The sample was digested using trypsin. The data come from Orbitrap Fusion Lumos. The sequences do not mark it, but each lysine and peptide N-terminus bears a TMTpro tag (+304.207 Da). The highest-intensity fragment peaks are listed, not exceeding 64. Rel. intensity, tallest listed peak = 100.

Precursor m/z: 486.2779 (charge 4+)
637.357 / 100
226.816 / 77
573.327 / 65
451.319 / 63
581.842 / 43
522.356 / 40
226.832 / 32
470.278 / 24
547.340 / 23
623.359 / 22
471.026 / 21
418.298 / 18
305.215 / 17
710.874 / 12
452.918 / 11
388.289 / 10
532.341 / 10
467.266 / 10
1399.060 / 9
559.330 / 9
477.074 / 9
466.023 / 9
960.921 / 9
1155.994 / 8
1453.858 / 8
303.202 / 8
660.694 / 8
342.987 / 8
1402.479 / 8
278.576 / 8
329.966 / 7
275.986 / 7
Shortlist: {"LEALREEQM(+15.99)AK": "99%"}
Modified residues: oxidation on M9; Chemical formula: C71[13C]14H146N18[15N]4O26S; Precursor error: -1.3 ppm; Intensity explained: 51%; Cleavages seen: 6 of 10; Neutral mass: 1941.082 Da
Assigned peaks: intact tag at 305.215; b1 at 418.298; y1 at 451.319; precursor-CH4SO++++ at 470.278; y2 at 522.356; b2 at 547.340; b7++ at 573.327; b8++ at 637.357; b9++ at 710.874